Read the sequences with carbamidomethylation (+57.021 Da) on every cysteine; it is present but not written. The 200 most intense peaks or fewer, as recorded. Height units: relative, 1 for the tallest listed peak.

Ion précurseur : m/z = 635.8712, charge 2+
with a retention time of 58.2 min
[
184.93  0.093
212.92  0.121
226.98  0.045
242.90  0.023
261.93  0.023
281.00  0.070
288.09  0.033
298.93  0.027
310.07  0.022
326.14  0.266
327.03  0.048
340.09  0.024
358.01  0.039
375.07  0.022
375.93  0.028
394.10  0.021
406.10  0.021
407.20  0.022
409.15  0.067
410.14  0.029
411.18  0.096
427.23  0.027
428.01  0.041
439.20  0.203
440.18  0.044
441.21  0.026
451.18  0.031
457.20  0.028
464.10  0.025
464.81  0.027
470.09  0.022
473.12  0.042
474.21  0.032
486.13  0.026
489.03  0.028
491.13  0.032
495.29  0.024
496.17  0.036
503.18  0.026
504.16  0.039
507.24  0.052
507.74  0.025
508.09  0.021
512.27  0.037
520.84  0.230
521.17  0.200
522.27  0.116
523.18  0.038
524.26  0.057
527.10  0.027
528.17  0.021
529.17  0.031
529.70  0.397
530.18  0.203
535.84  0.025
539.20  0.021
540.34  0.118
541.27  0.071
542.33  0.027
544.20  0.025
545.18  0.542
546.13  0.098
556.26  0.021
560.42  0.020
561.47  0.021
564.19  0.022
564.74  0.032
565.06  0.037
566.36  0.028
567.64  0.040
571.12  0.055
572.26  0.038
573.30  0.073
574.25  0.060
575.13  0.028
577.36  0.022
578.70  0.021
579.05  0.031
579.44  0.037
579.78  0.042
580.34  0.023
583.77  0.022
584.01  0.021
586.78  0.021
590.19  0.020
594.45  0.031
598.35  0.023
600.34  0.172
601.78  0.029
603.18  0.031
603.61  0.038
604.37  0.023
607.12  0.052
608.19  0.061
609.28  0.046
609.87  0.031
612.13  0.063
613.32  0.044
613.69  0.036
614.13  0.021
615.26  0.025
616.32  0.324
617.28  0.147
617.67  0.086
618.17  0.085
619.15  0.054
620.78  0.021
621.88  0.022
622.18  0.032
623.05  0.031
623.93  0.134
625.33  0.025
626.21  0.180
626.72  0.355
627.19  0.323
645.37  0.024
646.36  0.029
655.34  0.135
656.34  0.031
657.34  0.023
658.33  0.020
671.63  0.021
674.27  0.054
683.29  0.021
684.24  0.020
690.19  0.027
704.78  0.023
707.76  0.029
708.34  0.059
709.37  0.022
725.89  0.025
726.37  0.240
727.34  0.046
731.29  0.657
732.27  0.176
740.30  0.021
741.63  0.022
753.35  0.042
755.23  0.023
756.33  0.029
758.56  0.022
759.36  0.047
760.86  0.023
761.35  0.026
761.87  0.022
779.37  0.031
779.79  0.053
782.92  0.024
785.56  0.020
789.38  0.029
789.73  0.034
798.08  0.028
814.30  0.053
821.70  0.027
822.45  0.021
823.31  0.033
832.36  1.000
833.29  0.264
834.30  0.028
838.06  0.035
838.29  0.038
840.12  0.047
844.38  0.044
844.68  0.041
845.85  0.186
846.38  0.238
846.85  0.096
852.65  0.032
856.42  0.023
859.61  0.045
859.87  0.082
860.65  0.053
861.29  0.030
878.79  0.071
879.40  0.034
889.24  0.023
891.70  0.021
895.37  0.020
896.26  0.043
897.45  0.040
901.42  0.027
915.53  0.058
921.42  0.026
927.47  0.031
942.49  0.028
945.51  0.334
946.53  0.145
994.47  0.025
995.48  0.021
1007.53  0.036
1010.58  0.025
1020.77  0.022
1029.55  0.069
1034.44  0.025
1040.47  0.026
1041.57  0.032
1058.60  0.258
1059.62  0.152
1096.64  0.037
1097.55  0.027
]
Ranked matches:
1) LVLLTDAPTATR | 0.99
Monoisotopic mass: 1269.7293 Da
Intensity explained: 47%
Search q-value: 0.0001
Order not shown by the fragments: L1-V2, P8-T11
Fragment matches:
- 545.18: y5
- 616.32: y6 +A
- 731.29: y7 +D
- 832.36: y8 +T
- 945.51: y9 +L
- 1058.60: y10 +L
- 529.70: y10++
- 326.14: b3 +LVL
- 439.20: b4 +L
- 540.34: b5 +T
- 655.34: b6 +D
- 726.37: b7 +A
- 1096.64: b11
- 927.47: y9-H2O
- 520.84: y10-H2O++
- 708.34: b7-H2O
- 411.18: a4
- 626.72: p-H2O++
- 440.18: b4 iso1
- 546.13: y5 iso1
- 617.28: y6 iso1
- 656.34: b6 iso1
- 709.37: b7-H2O iso1
- 727.34: b7 iso1
- 732.27: y7 iso1
- 833.29: y8 iso1
- 946.53: y9 iso1
- 1059.62: y10 iso1
- 1097.55: b11 iso1

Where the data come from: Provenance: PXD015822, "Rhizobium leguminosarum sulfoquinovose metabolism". The sample comes from Rhizobium cf. leguminosarum. Whole-cell lysates in SDS buffer, acetone precipitation, urea/thiourea resuspension, TCEP reduction, chloroacetamide alkylation, overnight trypsin digestion, C18 StageTip cleanup; label-free DDA on LTQ Orbitrap Elite. Conditions of this sample: material: whole cell lysate; treatment: sulfoquinovose. Proteins were proteolysed with trypsin. Instrument = LTQ Orbitrap Elite; fragmentation = CID. Expect fragment mass errors of up to 0.5 m/z.